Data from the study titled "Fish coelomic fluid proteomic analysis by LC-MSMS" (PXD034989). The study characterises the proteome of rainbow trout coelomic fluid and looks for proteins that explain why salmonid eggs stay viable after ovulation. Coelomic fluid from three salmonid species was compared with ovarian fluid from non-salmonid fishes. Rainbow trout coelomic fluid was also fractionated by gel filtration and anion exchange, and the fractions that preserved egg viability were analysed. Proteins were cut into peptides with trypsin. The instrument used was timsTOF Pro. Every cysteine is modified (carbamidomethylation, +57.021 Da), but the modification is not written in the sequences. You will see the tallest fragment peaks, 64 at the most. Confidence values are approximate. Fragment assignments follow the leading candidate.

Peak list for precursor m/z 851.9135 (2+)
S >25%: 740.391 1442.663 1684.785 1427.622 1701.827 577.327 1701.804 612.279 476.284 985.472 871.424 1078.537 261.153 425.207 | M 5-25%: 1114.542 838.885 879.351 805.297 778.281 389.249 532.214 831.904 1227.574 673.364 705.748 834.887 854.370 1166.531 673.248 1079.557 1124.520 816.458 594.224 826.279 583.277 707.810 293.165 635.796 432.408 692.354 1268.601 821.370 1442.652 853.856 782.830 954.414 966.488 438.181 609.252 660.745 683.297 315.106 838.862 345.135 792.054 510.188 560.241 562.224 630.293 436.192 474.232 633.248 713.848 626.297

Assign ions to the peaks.
740.391 → y6
1442.663 → y13
577.327 → y5
476.284 → y4
985.472 → y8
871.424 → y7
389.249 → y3
1227.574 → y10

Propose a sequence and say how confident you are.
1. FLASGNQNMYTSTIR (prob. 0.99)

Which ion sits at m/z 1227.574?
Assignment for m/z 1227.574: y10, i.e. the last 10 residues (NQNMYTSTIR), charge 1+.

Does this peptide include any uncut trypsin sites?
Zero missed sites.